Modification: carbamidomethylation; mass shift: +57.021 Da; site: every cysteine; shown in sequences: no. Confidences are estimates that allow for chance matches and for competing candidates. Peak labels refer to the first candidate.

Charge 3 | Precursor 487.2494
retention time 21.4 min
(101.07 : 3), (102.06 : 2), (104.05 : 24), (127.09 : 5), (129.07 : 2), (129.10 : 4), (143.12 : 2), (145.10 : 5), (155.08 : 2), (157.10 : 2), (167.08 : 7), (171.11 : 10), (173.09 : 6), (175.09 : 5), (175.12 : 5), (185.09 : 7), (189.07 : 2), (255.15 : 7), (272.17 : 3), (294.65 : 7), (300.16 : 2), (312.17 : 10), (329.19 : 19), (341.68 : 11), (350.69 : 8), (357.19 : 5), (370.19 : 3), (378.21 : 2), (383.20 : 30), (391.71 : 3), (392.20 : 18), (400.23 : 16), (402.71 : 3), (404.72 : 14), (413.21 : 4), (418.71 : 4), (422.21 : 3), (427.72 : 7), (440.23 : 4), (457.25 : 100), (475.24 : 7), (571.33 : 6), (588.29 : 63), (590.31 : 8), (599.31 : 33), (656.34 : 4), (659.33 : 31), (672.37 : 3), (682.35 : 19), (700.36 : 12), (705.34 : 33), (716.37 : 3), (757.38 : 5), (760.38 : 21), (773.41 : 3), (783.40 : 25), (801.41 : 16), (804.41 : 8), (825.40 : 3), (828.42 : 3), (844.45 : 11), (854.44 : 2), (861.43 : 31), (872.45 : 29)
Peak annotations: int(GA-CO) 101.07, Imm-E 102.06, Imm-M 104.05, int(GP-CO) 127.09, int(GA) 129.07, int(TA-CO) 145.10, int(GP) 155.08, int(TA) 173.09, y1 175.12, int(MG) 189.07, y2-NH3 255.15, y2 272.17, y6++ 294.65, b5++ 300.16, y3-NH3 312.17, y3 329.19, b6-H2O++ 341.68, b6++ 350.69, b3 357.19, b7-H2O++ 392.20, y4 400.23, y9-H2O++ 422.21, b8-H2O++ 427.72, y5-NH3 440.23, y5 457.25, a5 571.33, y6 588.29, b5 599.31, y7 659.33, a6 672.37, b6-H2O 682.35, b6 700.36, y8 760.38, a7 773.41, b7-H2O 783.40, b7 801.41, a8 844.45, b8-H2O 854.44, y9 861.43, b8 872.45
Ranking: {"RAEEITTAMGAGPR": "firm, 99%"}
Chemical formula: C59H102N20O21S | Monoisotopic mass: 1458.7249 Da | Precursor mass error: +1.0 ppm | Explained intensity: 77% | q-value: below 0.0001 | Source protein: 6-phosphogluconolactonase (pgl, Q7N6R1) | Protein positions: 166-179 | Measured neutral mass: 1458.726 Da | Residues whose order the peaks leave open: R1-E3, E4-I5

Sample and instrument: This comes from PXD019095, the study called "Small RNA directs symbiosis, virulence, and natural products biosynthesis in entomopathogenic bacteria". Organism of origin: Photorhabdus laumondii. Digest: trypsin. Run on Q Exactive.